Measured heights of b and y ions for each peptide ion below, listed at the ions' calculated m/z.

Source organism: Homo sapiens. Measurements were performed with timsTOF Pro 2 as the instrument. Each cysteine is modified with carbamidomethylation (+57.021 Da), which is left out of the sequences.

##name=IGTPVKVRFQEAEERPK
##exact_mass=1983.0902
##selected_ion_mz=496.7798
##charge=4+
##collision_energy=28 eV
m/z  intensity  Ion
244.1656  83  y2
329.6796  14  y5^2
365.1981  184  y6^2
400.2667  97  y3
468.2816  215  b5
529.3093  213  y4
563.8402  37  b10^2
567.2829  93  y9^2
628.3615  170  b11^2
645.3335  83  y10^2
658.3519  338  y5
663.8801  114  b12^2
694.8677  928  y11^2
728.4014  131  b13^2
729.3890  239  y6
758.9152  999  y12^2
792.9227  144  b14^2
808.4493  510  y13^2
856.9758  673  y14^2
858.4316  113  y7
919.4996  119  b16^2
986.4902  122  y8
1133.5586  52  y9
END

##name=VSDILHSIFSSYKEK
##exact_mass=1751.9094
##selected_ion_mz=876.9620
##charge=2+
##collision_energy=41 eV
m/z  intensity  Ion
276.1554  462  y2
302.1347  496  b3
404.2504  727  y3
415.2187  836  b4
567.3137  659  y4
654.3457  591  y5
741.3777  775  y6
752.3937  306  b7
888.4462  775  y7
1001.5302  401  y8
1012.5462  557  b9
1088.5623  476  y9
1099.5782  496  b10
1186.6102  999  b11
1225.6212  550  y10
1338.7052  646  y11
1349.6736  95  b12
1477.7686  143  b13
END

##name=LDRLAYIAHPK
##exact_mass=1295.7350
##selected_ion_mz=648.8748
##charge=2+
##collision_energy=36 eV
m/z  intensity  Ion
244.1656  204  y2
381.2245  184  y3
385.2194  236  b3
452.2616  208  y4
498.3035  247  b4
565.3456  178  y5
569.3406  178  b5
728.4090  154  y6
732.4039  342  b6
799.4461  219  y7
845.4880  403  b7
912.5302  160  y8
916.5251  999  b8
1053.5840  893  b9
END

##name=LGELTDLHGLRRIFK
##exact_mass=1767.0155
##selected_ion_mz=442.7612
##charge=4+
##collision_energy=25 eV
m/z  intensity  Ion
445.2902  667  y7^2
563.3664  395  y4
570.3616  999  y9^2
627.8751  104  y10^2
678.3989  372  y11^2
734.9410  109  y12^2
799.4623  354  y13^2
END

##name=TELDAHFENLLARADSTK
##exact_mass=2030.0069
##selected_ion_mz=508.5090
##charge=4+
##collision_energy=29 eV
m/z  intensity  Ion
335.1925  234  y3
487.7851  648  y9^2
530.2457  260  b5
544.8066  999  y10^2
609.3279  797  y11^2
682.8621  718  y12^2
748.3948  590  y7
751.3915  627  y13^2
814.3730  484  b7
844.4235  542  y15^2
861.4789  409  y8
974.5629  425  y9
1364.7168  313  y12
END